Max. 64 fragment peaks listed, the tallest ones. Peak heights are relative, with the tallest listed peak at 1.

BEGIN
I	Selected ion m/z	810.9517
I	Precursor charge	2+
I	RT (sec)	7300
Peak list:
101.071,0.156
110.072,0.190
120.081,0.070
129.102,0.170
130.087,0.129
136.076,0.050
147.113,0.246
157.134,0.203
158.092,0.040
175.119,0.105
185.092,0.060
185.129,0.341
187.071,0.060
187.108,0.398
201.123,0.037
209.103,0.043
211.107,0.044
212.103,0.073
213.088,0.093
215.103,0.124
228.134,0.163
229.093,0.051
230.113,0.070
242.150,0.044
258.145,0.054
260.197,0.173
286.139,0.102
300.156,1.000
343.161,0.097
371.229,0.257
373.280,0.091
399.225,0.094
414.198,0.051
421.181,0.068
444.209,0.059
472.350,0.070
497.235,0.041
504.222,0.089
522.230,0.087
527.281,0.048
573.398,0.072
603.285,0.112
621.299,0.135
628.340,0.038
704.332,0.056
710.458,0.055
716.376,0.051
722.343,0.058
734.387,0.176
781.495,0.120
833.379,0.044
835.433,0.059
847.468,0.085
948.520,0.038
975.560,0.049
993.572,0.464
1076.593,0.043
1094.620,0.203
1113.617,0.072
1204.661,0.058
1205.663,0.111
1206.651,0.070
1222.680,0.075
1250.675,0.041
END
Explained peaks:
101.071 imm Q
110.072 imm H
129.102 y1-H2O
130.087 y1-NH3
147.113 y1
157.134 a2
185.092 PD-CO internal
185.129 b2
187.071 AD internal
187.108 DV-CO internal
201.123 TV internal
209.103 AH internal
212.103 QT-H2O internal
213.088 PD internal
215.103 DV internal
228.134 VQ internal
230.113 QT internal
260.197 y2
286.139 ADV internal
300.156 b3
343.161 DVQ internal
371.229 a4
373.280 y3
399.225 b4
414.198 ADVQ internal
421.181 PDAH internal
444.209 DVQT internal
472.350 y4
522.230 PDAHT internal
527.281 b5
573.398 y5
621.299 PDAHTV internal
710.458 y6
781.495 y7
975.560 y9-H2O
993.572 y9
1094.620 y10
1204.661 y11-H2O
1205.663 y11-NH3
1222.680 y11
Top candidate: IADVQTPDAHTVIIK - 0.99
Chemical formula: C72H121N19O23
Share of listed intensity explained: 80%
Bonds covered: 12 of 14
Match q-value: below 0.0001
Neutral mass: 1619.889 Da

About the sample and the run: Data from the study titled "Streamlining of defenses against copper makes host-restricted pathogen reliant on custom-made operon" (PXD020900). The sample was prepared from Bordetella bronchiseptica. Protease for the digest: trypsin. Measured on Q Exactive.